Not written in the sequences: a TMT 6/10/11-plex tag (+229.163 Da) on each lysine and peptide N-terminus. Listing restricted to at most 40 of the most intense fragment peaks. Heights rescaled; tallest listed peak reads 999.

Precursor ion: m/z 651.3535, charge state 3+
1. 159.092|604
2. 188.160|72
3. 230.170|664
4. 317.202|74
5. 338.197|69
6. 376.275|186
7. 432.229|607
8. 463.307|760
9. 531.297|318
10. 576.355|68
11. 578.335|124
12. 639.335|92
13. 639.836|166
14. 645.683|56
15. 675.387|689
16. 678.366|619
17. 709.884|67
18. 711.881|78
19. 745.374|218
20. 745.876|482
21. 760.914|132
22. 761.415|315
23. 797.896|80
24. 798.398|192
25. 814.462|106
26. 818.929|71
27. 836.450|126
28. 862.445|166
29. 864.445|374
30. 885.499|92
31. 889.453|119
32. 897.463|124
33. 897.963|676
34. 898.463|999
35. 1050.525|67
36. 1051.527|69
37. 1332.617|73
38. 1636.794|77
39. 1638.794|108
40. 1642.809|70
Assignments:
| m/z | ion |
|---|---|
| 463.307 | y2 |
| 675.387 | y4 |
| 230.170 | tag ion |
| 678.366 | b4 |
| 432.229 | b2 |
| 159.092 | imm W |
| 864.445 | b5 |
| 531.297 | b3 |
| 745.374 | b10 2+ |
| 376.275 | y1 |
| 760.914 | y10 2+ |
| 836.450 | a5 |
| 578.335 | y3 |
| 814.462 | y5-NH3 |
| 639.335 | b8 2+ |
| 885.499 | y6-NH3 |
| 317.202 | b1 |
| 1051.527 | b6 isotope |
| 338.197 | y4 2+ |
| 1050.525 | b6 |
| 645.683 | precursor-NH3 3+ |
Top hit: SDVFWWARPDSK (99%)
Modified residues: only the fixed ones
Formula: C86[13C]8H136N20[15N]2O23
Calculated monoisotopic mass: 1951.0358 Da
Matched intensity: 60%
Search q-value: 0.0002
Neutral mass: 1951.039 Da
Stretches of unproven order: A7-R8

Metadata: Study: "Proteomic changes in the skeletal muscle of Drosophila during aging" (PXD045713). The sample originates from Drosophila melanogaster. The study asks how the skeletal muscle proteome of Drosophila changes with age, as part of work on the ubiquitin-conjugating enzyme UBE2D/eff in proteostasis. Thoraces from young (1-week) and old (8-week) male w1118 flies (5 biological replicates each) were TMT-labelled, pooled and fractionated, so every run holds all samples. Experimental condition: run type: fraction series; strain: w1118; material: thorax (skeletal muscle), male; mixed conditions: age 1 week and 8 weeks; fraction: 9. Cleavage enzyme: trypsin. Fragmentation by HCD; spectra measured on Orbitrap Fusion.